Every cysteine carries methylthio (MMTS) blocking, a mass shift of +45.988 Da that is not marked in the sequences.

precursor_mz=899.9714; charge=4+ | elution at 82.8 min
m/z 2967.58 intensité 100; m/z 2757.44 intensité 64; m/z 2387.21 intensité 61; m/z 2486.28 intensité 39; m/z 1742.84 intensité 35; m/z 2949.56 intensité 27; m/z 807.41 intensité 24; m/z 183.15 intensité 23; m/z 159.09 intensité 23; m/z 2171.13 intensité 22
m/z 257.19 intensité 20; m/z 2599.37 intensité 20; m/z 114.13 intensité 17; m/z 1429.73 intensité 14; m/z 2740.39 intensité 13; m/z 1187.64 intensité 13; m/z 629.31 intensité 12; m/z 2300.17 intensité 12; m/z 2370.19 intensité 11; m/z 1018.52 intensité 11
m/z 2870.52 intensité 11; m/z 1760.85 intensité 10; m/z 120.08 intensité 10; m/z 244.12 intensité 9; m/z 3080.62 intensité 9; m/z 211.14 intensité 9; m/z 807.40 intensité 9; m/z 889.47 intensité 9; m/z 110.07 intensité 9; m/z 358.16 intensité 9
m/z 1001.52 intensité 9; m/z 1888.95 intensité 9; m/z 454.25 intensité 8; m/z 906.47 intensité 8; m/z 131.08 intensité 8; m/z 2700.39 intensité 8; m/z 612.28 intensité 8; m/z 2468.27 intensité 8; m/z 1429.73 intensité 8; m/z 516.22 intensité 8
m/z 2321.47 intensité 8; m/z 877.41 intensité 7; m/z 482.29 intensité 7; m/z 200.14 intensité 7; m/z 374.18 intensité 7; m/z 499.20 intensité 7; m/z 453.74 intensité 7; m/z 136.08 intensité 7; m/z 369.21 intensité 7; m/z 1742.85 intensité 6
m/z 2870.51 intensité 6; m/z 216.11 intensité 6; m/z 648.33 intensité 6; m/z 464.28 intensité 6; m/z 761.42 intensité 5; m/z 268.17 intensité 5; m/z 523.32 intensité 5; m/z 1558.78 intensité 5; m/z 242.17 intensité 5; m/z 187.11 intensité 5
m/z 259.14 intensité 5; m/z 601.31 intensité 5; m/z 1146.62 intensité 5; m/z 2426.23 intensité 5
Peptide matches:
#1 SAGWNIPIGTLVSEGILKW[Oxidation]EGPEKEQIESAVSR - low
Measured neutral mass: 3595.856 Da
Assigned peaks: {"y15-H2O": 1742.84, "b27": 2949.56, "immonium W": 159.09, "y13": 1429.73, "y25-H2O": 2740.39, "b6": 629.31, "y21-H2O": 2370.19, "y9": 1018.52, "y15": 1760.85, "y8": 889.47, "internal-GWN": 358.16, "y17^2": 1001.52, "y16": 1888.95, "b6-NH3": 612.28, "b5": 516.22, "b5-NH3": 499.20, "internal-PIGT": 369.21, "y6": 648.33, "y7": 761.42, "internal-PIG": 268.17, "y14": 1558.78, "a6": 601.31, "y10": 1146.62}

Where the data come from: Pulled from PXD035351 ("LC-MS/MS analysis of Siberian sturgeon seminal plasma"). Taxonomy: Acipenser baerii. The sample: material: seminal plasma; treatment: LH-RH injection. Digested with trypsin. Instrument = Orbitrap Exploris 480.